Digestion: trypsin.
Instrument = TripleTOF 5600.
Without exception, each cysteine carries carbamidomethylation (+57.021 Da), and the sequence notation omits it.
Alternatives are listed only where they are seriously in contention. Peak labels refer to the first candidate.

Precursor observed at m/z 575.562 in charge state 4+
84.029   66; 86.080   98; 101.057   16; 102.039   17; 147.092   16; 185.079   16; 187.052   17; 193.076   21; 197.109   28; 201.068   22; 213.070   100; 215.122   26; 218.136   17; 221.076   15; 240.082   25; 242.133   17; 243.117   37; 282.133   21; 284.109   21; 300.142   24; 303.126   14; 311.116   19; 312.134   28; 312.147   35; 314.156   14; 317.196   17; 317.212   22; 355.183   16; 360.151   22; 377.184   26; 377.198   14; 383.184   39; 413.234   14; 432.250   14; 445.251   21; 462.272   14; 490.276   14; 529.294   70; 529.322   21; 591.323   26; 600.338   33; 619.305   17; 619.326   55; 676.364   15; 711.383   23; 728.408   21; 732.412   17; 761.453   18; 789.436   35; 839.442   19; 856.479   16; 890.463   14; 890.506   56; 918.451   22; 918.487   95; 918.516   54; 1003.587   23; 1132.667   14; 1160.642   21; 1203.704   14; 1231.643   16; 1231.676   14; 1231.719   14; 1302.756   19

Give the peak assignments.
y(4) 432.25 | y(5) 529.29 | y(6) 600.34 | y(7) 728.41 | b(3) 377.20 | b(4) 490.28 | b(5) 619.33 | b(6) 732.41 | b(7) 789.44 | b(8) 918.49 | b(11) 1231.64 | y(7)-NH3 711.38 | y(8)-NH3 839.44

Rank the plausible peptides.
GYRIELGEIEAVIQQAPDVAK
Certainty: 0.99
Lower-ranked matches: none

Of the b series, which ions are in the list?
b3, b4, b5, b6, b7, b8 and b11.

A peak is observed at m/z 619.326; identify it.
The peak at m/z 619.326 belongs to b(5), i.e. the first 5 residues (GYRIE), charge 1+.

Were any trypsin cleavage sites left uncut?
Total missed: 1 (after R3).

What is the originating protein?
Surfactin synthase subunit 1 (srfAA, P27206), residues 868 to 888.